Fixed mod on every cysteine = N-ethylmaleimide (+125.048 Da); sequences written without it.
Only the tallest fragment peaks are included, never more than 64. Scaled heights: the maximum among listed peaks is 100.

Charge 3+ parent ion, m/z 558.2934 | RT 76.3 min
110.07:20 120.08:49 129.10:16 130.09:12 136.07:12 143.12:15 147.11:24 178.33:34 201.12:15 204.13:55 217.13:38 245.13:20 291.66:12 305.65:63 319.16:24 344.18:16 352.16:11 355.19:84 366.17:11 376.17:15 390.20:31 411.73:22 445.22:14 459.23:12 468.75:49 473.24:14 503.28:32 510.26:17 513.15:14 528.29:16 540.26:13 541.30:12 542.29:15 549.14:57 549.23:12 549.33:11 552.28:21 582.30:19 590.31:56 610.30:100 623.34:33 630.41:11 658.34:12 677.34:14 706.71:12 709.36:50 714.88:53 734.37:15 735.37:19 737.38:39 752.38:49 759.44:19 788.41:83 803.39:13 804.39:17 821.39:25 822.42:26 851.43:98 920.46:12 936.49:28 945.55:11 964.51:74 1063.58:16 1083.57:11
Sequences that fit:
  PFIDHVINFSIADGK (99%)
PTMs: none | Formula: C78H117N19O22 | Theoretical neutral mass: 1671.8621 Da | Matched intensity: 69% | Bond coverage: 14 of 14 | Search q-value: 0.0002 | Neutral mass: 1671.858 Da
Peak annotations:
110.07 20 immonium H
120.08 49 immonium F
129.10 16 y1-H2O
130.09 12 y1-NH3
136.07 12 ?
143.12 15 ?
147.11 24 y1
178.33 34 ?
201.12 15 SI internal
204.13 55 y2
217.13 38 a2
245.13 20 b2
291.66 12 ?
305.65 63 b5²⁺
319.16 24 y3
344.18 16 ?
352.16 11 DHV internal
355.19 84 b6²⁺
366.17 11 IDH internal
376.17 15 ?
390.20 31 y4
411.73 22 b7²⁺
445.22 14 ?
459.23 12 ?
468.75 49 b8²⁺
473.24 14 b4
503.28 32 y5
510.26 17 ?
513.15 14 ?
528.29 16 ?
540.26 13 ?
541.30 12 ?
542.29 15 b9²⁺
549.14 57 ?
549.23 12 ?
549.33 11 ?
552.28 21 ?
582.30 19 a5
590.31 56 y6
610.30 100 b5
623.34 33 ?
630.41 11 ?
658.34 12 y12²⁺
677.34 14 ?
706.71 12 ?
709.36 50 b6
714.88 53 y13²⁺
734.37 15 ?
735.37 19 b13²⁺
737.38 39 y7
752.38 49 ?
759.44 19 ?
788.41 83 y14²⁺
803.39 13 ?
804.39 17 ?
821.39 25 ?
822.42 26 ?
851.43 98 y8
920.46 12 ?
936.49 28 b8
945.55 11 ?
964.51 74 y9
1063.58 16 y10
1083.57 11 b9

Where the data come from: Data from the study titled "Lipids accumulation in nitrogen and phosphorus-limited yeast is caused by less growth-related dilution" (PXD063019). The study's record names Yarrowia lipolytica and Rhodotorula toruloides. Sample conditions: strain: IFO0880; material: cells; method: label-free data-dependent acquisition, Orbitrap Fusion Lumos. Digestion was done with trypsin. Fragmentation was done with HCD.